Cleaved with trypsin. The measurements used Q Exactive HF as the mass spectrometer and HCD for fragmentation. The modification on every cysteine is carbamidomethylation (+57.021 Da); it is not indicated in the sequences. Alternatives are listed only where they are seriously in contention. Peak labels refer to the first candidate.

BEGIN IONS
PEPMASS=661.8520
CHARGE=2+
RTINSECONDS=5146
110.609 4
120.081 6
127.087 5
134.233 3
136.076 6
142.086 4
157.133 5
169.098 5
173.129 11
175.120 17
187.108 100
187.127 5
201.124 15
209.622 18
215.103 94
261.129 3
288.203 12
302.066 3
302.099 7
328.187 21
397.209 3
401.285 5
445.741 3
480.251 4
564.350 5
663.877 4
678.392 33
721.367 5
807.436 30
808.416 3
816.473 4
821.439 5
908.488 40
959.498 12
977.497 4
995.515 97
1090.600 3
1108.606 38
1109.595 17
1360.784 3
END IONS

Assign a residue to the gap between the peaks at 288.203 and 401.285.
The observed gap, 113.082, agrees with the residue mass of leucine or isoleucine (L/I), 113.084.

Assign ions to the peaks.
ion	m/z
y1 +R	175.120
y2 +L	288.203
y3 +I	401.285
y4 +Y	564.350
y5 +N	678.392
y6 +E	807.436
y7 +T	908.488
y8 +S	995.515
y9 +L	1108.606
b2 +DV	215.103
b3 +L	328.187
y7-H2O 2+	445.741
y8-H2O	977.497
b4-H2O	397.209
a2	187.108
int(LS-CO)	173.129
int(LS)	201.124
immonium Y	136.076

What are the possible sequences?
#1 DVLSTENYILR (prob. 99%)

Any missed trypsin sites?
Count: 0.

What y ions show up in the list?
y1, y2, y3, y4, y5, y6, y7, y8 and y9.

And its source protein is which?
DNA-directed RNA polymerase subunit beta' (rpoC, A0A3S6QT32, Liquorilactobacillus nagelii), residues 1042 to 1052; the same sequence is also encoded elsewhere (other genes: 1).

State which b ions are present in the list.
b2 and b3.